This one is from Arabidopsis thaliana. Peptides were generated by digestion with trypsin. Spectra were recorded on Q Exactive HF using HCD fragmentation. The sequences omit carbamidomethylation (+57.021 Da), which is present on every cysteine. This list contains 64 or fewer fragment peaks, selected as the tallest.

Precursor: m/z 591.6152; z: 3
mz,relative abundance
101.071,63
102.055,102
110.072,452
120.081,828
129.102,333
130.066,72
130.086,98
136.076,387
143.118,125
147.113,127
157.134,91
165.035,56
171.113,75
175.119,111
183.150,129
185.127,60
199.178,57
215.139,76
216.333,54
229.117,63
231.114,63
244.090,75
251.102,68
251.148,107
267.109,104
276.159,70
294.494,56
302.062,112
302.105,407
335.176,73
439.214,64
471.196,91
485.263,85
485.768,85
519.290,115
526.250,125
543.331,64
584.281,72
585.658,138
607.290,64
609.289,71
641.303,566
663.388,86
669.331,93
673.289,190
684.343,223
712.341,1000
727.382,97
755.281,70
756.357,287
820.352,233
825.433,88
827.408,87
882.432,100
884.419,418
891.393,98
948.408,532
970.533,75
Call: HEGFLGALGAFM(ox)SYEK
How sure: 99%
Alternatives: none close
Elemental formula: C81H117N19O24S
Calculated monoisotopic mass: 1771.8240 Da
Precursor mass error: -0.1 ppm
Stretches of unproven order: H1-E2, G3-F4
Ion assignments:
712.341 b7
120.081 immonium F
641.303 b6
948.408 y8
110.072 immonium H
884.419 y8-CH4SO
136.076 immonium Y
129.102 y1-H2O
756.357 y6-CH4SO
820.352 y6
684.343 a7
673.289 y5
147.113 y1
143.118 internal LG-CO
526.250 y4
267.109 b2
102.055 immonium E
882.432 b9
130.086 y1-NH3
891.393 y7
471.196 b4
157.134 internal AL-CO
825.433 b8
171.113 internal LG
130.066 y2-NH3^2
584.281 b5
609.289 y5-CH4SO
276.159 y2
251.102 internal SY
439.214 y3
185.127 internal AL